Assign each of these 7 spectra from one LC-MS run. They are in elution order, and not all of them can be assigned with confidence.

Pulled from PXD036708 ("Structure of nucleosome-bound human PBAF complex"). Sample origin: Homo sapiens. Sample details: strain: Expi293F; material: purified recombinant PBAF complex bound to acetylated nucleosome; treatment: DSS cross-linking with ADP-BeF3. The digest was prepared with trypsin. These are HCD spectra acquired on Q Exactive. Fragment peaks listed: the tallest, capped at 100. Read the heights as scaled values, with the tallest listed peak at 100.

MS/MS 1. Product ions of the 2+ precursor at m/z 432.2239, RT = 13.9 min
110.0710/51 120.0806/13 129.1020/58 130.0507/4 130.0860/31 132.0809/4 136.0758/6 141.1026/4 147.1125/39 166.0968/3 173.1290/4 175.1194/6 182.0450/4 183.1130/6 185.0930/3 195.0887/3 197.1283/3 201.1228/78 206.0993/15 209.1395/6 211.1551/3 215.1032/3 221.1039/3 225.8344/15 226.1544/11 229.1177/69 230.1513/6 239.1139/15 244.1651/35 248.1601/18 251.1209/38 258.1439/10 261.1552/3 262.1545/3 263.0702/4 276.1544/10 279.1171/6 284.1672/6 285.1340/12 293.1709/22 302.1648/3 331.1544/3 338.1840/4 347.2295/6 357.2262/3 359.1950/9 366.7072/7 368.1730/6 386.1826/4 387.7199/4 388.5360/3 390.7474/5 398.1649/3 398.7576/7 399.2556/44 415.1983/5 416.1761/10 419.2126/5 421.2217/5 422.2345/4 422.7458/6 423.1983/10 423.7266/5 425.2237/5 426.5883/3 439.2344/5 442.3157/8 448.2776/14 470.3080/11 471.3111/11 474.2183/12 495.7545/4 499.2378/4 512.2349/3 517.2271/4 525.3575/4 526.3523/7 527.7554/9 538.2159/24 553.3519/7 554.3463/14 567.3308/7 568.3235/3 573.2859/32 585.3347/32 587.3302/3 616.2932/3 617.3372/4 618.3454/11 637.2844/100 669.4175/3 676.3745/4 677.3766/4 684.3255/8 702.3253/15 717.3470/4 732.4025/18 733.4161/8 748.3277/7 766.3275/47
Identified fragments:
m/z 147.11: y1
m/z 248.16: y2
m/z 347.23: y3
m/z 448.28: y4
m/z 585.33: y5
m/z 293.17: y5++
m/z 732.40: y6
m/z 366.71: y6++
m/z 279.12: b2
m/z 416.18: b3
m/z 517.23: b4
m/z 616.29: b5
m/z 717.35: b6
m/z 129.10: y1-H2O
m/z 130.09: y1-NH3
m/z 230.15: y2-H2O
m/z 567.33: y5-H2O
m/z 284.17: y5-H2O++
m/z 398.16: b3-H2O
m/z 251.12: a2
m/z 338.18: internal HTV
m/z 368.17: internal FHT-H2O
m/z 386.18: internal FHT
m/z 439.23: internal HTVT
m/z 110.07: imm(H)
m/z 120.08: imm(F)
Best match: MFHTVTK
Probability: 99%

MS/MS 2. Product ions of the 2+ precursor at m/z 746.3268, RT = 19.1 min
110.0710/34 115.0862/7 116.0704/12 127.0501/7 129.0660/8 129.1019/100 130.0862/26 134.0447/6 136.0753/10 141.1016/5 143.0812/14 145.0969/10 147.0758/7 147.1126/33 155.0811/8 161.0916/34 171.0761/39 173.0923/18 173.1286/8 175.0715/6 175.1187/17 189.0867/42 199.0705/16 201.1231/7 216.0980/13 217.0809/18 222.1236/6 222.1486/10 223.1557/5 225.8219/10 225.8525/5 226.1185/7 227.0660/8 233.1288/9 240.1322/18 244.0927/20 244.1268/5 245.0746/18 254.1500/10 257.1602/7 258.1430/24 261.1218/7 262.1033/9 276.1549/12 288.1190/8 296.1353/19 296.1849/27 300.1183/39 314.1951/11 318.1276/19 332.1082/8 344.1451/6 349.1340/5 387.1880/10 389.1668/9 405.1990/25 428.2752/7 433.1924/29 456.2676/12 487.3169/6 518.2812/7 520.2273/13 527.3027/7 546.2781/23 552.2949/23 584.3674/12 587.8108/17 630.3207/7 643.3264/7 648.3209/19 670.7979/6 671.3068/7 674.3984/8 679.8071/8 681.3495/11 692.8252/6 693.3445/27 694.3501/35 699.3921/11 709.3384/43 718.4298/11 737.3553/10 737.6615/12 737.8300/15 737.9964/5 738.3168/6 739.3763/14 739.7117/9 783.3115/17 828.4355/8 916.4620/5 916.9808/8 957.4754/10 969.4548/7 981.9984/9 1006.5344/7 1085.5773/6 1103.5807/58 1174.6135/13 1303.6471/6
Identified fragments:
m/z 134.04: y1
m/z 262.10: y2
m/z 349.13: y3
m/z 783.31: y7
m/z 296.14: b3
m/z 433.19: b4
m/z 546.28: b5
m/z 709.34: b6
m/z 969.45: b8
m/z 679.81: b12++
m/z 244.09: y2-H2O
m/z 245.07: y2-NH3
m/z 332.11: y3-NH3
m/z 670.80: b12-H2O++
m/z 405.20: a4
m/z 518.28: a5
m/z 110.07: imm(H)
m/z 136.08: imm(Y)
Best match: ASHHIYPYSSSQD
Probability: 99%

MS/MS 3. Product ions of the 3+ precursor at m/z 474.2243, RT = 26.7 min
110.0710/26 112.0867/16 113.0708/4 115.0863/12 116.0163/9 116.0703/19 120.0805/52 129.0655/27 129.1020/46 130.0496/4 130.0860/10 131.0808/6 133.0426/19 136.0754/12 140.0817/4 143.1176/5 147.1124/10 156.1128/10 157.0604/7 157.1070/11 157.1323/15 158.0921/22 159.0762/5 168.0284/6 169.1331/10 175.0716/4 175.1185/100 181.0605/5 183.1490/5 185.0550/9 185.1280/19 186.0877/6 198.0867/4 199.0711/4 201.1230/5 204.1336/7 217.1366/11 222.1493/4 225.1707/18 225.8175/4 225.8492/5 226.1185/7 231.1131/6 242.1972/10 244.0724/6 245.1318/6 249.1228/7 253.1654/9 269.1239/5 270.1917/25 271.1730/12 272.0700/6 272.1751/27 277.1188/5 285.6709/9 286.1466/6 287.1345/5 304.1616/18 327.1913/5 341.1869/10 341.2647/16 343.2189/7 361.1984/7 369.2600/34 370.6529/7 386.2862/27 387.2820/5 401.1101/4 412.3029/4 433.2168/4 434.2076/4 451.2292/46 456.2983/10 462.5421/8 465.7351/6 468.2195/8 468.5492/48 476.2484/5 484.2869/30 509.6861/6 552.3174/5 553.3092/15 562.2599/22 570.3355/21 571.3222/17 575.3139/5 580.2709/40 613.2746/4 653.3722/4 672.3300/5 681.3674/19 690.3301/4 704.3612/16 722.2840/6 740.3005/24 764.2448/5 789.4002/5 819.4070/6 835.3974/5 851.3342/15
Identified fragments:
m/z 175.12: y1
m/z 304.16: y2
m/z 451.23: y3
m/z 226.12: y3++
m/z 580.27: y4
m/z 740.30: y5
m/z 370.65: y5++
m/z 851.33: y6
m/z 270.19: b2
m/z 369.26: b3
m/z 570.34: b5
m/z 285.67: b5++
m/z 681.37: b6
m/z 341.19: b6++
m/z 157.11: y1-H2O
m/z 158.09: y1-NH3
m/z 287.13: y2-NH3
m/z 433.22: y3-H2O
m/z 562.26: y4-H2O
m/z 722.28: y5-H2O
m/z 253.17: b2-NH3
m/z 553.31: b5-NH3
m/z 242.20: a2
m/z 341.26: a3
m/z 653.37: a6
m/z 468.22: parent-H2O+++
m/z 468.55: parent-NH3+++
m/z 181.06: internal SQ[-17.0265]-H2O
m/z 199.07: internal SQ[-17.0265]
m/z 244.07: internal Q[-17.0265]C[+57.0215]-CO
m/z 249.12: internal EF-CO
m/z 272.07: internal Q[-17.0265]C[+57.0215]
m/z 277.12: internal EF
m/z 401.11: internal Q[-17.0265]C[+57.0215]E
m/z 112.09: imm(R-NH3)
m/z 120.08: imm(F)
m/z 133.04: imm(C(cam))
Best match: RLVNSQ[-17.0265]C[+57.0215]EFER
Probability: 85%
Runners-up: RLVN[-17.0265]SQC[+57.0215]EFER (5%)
These differ only in where the modification sits.

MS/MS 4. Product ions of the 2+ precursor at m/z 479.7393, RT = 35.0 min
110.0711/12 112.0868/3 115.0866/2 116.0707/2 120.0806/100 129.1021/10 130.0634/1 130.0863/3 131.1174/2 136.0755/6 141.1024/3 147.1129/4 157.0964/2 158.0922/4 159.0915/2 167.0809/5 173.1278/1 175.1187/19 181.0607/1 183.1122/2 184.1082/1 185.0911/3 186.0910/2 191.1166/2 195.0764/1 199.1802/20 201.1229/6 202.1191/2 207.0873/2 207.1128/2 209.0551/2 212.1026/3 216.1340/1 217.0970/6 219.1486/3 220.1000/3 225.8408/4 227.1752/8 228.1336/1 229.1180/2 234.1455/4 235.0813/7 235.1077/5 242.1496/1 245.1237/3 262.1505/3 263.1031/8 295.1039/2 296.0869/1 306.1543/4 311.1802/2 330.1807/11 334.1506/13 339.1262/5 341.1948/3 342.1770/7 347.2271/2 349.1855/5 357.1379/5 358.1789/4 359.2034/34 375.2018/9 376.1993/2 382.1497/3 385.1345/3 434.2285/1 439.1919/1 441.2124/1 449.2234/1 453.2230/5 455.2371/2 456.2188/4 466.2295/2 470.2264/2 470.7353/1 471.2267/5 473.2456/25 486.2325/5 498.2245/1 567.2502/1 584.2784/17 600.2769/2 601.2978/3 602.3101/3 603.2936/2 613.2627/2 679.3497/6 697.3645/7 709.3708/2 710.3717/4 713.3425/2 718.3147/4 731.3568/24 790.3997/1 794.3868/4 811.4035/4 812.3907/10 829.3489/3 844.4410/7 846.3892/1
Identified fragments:
m/z 175.12: y1
m/z 262.15: y2
m/z 359.20: y3
m/z 473.25: y4
m/z 601.30: y5
m/z 811.40: y7
m/z 358.18: b3
m/z 486.23: b4
m/z 600.28: b5
m/z 158.09: y1-NH3
m/z 245.12: y2-NH3
m/z 341.19: y3-H2O
m/z 342.18: y3-NH3
m/z 455.24: y4-H2O
m/z 456.22: y4-NH3
m/z 584.28: y5-NH3
m/z 697.36: y6-NH3
m/z 349.19: y6-NH3++
m/z 217.10: a2
m/z 330.18: a3
m/z 470.74: parent-H2O++
m/z 471.23: parent-NH3++
m/z 157.10: internal PS-CO
m/z 167.08: internal PS-H2O
m/z 184.11: internal NP-CO
m/z 185.09: internal PS
m/z 212.10: internal NP
m/z 242.15: internal LQ
m/z 112.09: imm(R-NH3)
m/z 120.08: imm(F)
Best match: FD[-18.0106]LQNPSR
Probability: 45%

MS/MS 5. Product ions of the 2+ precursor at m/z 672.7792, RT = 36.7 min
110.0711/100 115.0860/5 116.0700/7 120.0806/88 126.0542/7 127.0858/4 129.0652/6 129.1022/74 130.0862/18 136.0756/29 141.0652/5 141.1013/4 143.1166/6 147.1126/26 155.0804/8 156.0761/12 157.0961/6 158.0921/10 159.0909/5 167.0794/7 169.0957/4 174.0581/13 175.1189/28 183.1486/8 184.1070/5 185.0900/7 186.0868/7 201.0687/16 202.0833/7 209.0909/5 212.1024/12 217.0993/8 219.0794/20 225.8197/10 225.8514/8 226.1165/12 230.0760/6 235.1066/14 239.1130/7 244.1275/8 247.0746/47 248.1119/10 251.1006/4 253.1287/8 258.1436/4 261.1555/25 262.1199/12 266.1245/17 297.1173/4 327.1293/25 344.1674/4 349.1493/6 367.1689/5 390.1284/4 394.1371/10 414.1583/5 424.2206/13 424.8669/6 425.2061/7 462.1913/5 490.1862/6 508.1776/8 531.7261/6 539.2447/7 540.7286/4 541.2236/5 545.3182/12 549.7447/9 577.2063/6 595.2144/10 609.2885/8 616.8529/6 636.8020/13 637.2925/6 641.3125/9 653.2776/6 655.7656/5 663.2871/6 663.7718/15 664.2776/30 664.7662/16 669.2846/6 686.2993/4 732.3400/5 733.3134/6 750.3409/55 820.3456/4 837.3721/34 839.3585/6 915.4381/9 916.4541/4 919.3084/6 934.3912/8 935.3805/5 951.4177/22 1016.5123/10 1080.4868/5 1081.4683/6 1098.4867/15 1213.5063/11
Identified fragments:
m/z 147.11: y1
m/z 261.16: y2
m/z 424.22: y3
m/z 539.24: y4
m/z 653.28: y5
m/z 750.34: y6
m/z 837.37: y7
m/z 951.42: y8
m/z 1098.49: y9
m/z 549.74: y9++
m/z 1213.51: y10
m/z 247.07: b2
m/z 394.14: b3
m/z 508.18: b4
m/z 595.21: b5
m/z 129.10: y1-H2O
m/z 130.09: y1-NH3
m/z 244.13: y2-NH3
m/z 732.34: y6-H2O
m/z 733.31: y6-NH3
m/z 820.35: y7-NH3
m/z 934.39: y8-NH3
m/z 1080.49: y9-H2O
m/z 1081.47: y9-NH3
m/z 541.22: y9-NH3++
m/z 577.21: b5-H2O
m/z 219.08: a2
m/z 663.77: parent-H2O++
m/z 157.10: internal SP-CO
m/z 167.08: internal SP-H2O
m/z 184.11: internal PN-CO
m/z 185.09: internal SP
m/z 202.08: internal NS
m/z 212.10: internal PN
m/z 230.08: internal ND
m/z 262.12: internal FN
m/z 327.13: internal PND
m/z 349.15: internal FNS
m/z 414.16: internal SPND
m/z 120.08: imm(F)
m/z 136.08: imm(Y)
Best match: MDFNSPNDYNK
Probability: 99%

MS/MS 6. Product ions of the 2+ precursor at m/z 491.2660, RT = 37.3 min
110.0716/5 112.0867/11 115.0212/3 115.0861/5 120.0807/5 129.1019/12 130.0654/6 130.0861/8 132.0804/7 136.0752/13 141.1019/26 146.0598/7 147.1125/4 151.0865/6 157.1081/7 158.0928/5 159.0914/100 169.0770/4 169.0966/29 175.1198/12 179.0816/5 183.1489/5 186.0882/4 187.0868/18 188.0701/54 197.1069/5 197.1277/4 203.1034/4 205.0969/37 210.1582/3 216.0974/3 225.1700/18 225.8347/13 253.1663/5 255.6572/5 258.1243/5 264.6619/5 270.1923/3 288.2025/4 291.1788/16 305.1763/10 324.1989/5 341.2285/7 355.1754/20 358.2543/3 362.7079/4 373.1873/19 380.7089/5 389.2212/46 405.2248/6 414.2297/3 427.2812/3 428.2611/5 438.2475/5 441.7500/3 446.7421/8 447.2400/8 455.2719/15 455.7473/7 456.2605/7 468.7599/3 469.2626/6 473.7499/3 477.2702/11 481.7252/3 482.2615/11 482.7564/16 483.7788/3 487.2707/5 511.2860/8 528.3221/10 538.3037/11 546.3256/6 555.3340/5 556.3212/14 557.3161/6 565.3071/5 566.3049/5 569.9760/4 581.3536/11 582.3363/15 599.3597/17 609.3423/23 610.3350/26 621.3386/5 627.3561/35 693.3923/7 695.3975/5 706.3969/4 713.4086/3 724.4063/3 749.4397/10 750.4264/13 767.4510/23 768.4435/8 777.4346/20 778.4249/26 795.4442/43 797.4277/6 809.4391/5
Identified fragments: nothing assigned
Best match: unknown

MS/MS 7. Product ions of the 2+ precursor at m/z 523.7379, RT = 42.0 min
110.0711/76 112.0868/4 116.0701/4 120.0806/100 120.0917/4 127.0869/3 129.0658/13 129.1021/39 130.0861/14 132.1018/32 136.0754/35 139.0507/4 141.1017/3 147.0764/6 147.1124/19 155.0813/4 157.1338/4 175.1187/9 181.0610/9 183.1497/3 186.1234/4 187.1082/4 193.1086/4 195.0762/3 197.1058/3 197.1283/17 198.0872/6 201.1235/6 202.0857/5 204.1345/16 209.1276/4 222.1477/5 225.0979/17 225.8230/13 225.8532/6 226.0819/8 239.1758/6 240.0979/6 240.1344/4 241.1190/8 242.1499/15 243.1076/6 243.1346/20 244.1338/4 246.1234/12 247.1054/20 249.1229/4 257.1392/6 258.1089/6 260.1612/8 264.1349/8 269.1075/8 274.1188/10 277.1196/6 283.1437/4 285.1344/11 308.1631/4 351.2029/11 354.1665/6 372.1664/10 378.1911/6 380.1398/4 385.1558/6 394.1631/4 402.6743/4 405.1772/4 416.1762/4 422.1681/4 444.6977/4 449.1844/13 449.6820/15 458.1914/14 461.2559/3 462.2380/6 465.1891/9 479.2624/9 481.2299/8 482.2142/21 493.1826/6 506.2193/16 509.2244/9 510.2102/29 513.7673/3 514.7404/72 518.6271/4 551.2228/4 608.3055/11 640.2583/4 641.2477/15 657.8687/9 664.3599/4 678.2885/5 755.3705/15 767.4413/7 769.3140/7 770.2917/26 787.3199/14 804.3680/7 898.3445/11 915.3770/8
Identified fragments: nothing assigned
Best match: unassigned